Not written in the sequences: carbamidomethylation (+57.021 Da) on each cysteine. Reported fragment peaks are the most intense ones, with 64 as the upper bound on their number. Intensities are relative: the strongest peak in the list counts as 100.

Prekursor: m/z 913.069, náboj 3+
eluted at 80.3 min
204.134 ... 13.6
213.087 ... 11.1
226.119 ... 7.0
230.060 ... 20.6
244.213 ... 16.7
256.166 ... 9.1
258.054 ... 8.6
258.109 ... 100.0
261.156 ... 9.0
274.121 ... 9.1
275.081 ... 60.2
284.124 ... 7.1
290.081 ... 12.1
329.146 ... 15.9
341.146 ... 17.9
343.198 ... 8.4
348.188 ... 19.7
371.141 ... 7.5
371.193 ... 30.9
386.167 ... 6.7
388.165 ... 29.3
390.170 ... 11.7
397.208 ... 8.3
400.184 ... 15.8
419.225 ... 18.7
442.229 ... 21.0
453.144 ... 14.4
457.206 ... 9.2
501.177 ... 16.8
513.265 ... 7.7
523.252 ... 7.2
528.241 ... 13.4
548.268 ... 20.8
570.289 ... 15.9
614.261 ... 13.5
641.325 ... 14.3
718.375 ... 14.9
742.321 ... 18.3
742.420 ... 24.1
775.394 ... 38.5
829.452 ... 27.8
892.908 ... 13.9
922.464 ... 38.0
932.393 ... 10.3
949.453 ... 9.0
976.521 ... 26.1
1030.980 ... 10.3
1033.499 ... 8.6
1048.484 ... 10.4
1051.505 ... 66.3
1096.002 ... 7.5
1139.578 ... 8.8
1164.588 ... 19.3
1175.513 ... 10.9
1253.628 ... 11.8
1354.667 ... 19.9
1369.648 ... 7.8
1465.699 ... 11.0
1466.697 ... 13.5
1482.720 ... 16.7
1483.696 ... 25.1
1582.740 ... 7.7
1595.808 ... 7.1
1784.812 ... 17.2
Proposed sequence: CNLCEYLSDVDDNYFSPLRGDGK [99%]
Molecular formula: C116H173N31O42S2; Explained intensity: 27%; Bonds covered: 12 of 22; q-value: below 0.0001; Species: Entamoeba histolytica; Observed mass: 2736.185 Da
Labelled peaks:
y2: 204.134
y7: 742.420
y8: 829.452
y9: 976.521
y10: 1139.578
y11: 1253.628
y14: 1582.740
y16: 1784.812
y16^2+: 892.908
y17^2+: 949.453
y18^2+: 1030.980
y20^2+: 1175.513
b2: 275.081
b3: 388.165
b2-NH3: 258.054
b3-NH3: 371.141
int(CEY): 453.144

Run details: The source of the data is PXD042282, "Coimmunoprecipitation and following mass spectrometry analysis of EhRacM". The origin of the sample is Entamoeba histolytica HM-1:IMSS. Sample details: strain: HM-1:IMSS; material: trophozoites; genotype: HA-EhRacM overexpression; treatment: DSP crosslinking; medium: BIS medium; extract: anti-HA co-immunoprecipitation eluate. Cleavage enzyme: trypsin. These spectra were measured on Orbitrap Fusion Lumos.